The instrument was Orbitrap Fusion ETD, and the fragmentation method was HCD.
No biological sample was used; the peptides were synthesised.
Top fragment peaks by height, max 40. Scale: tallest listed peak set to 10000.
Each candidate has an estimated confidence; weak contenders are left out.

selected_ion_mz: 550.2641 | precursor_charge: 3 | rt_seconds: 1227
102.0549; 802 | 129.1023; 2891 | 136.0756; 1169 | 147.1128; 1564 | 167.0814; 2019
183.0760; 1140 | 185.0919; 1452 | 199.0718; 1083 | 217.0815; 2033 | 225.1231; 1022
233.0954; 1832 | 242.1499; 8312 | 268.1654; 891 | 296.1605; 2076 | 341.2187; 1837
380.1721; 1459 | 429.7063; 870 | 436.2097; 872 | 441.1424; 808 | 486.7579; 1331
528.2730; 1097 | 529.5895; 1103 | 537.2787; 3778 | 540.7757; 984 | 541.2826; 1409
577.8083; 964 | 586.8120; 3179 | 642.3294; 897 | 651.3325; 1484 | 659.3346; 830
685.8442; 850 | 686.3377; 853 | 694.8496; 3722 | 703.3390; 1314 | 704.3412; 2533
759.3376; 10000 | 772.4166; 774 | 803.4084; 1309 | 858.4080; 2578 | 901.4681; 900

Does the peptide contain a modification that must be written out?
No, none to report.

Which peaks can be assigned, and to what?
  147.11 y1
  659.33 y5
  772.42 y6
  901.47 y7
  486.76 y8^2
  537.28 y9^2
  586.81 y10^2
  651.33 y11^2
  694.85 y12^2
  129.10 y1-18
  528.27 y9-18^2
  577.81 y10-18^2
  685.84 y12-18^2
  686.34 y12-17^2
  102.05 a1
  233.10 a2

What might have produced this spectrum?
  EMSEVTAELHHTHK (99%)

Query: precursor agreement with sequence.
Using the theoretical m/z of 550.2631, one obtains an error of +1.8 ppm.

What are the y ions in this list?
y1, y5, y6, y7, y8, y9, y10, y11 and y12.